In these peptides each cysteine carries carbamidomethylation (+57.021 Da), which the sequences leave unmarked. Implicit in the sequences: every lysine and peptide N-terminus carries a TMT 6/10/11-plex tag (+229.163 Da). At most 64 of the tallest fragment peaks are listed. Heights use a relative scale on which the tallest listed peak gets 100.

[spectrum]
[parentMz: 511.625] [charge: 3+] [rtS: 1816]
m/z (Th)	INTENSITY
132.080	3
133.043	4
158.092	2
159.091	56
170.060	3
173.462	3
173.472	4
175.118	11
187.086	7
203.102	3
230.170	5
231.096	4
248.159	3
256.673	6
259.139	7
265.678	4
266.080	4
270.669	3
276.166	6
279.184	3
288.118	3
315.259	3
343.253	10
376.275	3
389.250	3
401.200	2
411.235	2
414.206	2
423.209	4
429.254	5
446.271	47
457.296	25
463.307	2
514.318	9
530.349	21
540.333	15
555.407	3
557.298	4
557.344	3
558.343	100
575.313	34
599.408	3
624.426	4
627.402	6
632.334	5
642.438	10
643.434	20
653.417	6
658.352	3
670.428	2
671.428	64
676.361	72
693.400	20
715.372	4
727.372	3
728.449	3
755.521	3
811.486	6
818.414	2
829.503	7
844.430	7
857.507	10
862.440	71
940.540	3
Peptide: LNTLWTEGLTR (confidence 0.99)
Modifications: only the fixed ones; Calculated mass: 1531.8561 Da; Cleavages seen: 10 of 10; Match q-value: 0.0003; Protein: GST N-terminal domain-containing protein (CTHT_0061770, G0SFE6); Measured neutral mass: 1531.853 Da; Order not fixed by the main ion series: none
Fragment annotation: 158.092 is y1-NH3, 159.091 is immonium W, 175.118 is y1, 203.102 is internal-TE-CO, 230.170 is whole tag, 231.096 is internal-TE, 259.139 is y2-NH3, 276.166 is y2, 288.118 is internal-TEG, 315.259 is a1, 343.253 is b1, 389.250 is y3, 401.200 is internal-TEGL, 423.209 is y7-NH3(2+), 446.271 is y4, 457.296 is b2, 530.349 is a3, 540.333 is b3-H2O, 557.298 is y5-H2O, 558.343 is b3, 575.313 is y5, 643.434 is a4, 653.417 is b4-H2O, 658.352 is y6-H2O, 671.428 is b4, 676.361 is y6, 844.430 is y7-H2O, 857.507 is b5, 862.440 is y7, 940.540 is b6-H2O

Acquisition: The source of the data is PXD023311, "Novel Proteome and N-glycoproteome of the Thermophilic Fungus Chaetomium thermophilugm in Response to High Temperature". Species sampled: Thermochaetoides thermophila. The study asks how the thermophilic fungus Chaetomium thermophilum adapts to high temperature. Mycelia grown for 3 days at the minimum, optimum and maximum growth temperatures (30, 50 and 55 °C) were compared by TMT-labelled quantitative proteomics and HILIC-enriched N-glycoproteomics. The digest was prepared with trypsin. Acquisition details: instrument Q Exactive Plus, fragmentation HCD.